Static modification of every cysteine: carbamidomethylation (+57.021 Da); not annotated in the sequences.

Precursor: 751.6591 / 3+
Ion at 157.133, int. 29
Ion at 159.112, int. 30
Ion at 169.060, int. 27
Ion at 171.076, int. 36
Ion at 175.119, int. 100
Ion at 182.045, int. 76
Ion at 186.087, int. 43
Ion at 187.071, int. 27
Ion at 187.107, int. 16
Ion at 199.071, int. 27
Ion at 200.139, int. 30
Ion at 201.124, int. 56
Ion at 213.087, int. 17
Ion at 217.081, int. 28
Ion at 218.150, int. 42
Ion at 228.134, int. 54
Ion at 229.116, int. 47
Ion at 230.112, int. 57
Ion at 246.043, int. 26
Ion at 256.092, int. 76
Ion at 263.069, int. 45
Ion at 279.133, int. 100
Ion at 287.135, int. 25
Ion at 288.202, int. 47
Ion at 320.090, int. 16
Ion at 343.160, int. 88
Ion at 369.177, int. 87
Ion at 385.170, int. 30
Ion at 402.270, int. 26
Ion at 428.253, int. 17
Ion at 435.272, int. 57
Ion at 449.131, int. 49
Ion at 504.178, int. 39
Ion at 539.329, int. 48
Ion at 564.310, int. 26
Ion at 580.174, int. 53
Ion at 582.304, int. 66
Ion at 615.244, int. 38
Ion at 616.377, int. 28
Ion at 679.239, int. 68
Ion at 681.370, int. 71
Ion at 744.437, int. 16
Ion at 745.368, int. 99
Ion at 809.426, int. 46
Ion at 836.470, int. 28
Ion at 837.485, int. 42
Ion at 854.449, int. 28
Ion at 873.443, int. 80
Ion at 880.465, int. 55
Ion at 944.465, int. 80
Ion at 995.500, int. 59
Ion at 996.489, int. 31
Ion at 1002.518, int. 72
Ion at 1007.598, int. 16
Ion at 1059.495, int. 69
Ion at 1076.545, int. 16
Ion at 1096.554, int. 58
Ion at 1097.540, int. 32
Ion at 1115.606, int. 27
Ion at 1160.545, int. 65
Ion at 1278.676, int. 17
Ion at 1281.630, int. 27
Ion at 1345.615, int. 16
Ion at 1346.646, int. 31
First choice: DM(+15.99)GEMVTQGQTDAQYM(+15.99)FLR
Estimated confidence: 0.99
Modified residues: oxidation on M2 and oxidation on M16; Monoisotopic mass: 2251.9548 Da; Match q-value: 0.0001; Organism: Mus musculus
Ion assignments:
175.119 → y1
199.071 → b2-64
256.092 → b3-64
263.069 → b2
287.135 → internal-TQG
288.202 → y2
320.090 → b3
435.272 → y3
449.131 → b4
580.174 → b5
582.304 → y4
615.244 → b6-64
679.239 → b6
681.370 → y5-64
745.368 → y5
809.426 → y6-64
880.465 → y7-64
944.465 → y7
1059.495 → y8
1160.545 → y9
1345.615 → y11

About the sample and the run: Derived from Mus musculus. Conditions of this sample: material: whole brain lysate immunoprecipitate; treatment: anti-Gαo IP, GDP; dose: 100 µM nucleotide; extract: gel plug in-gel tryptic digest. The sample was digested using trypsin. The data come from Q Exactive Plus.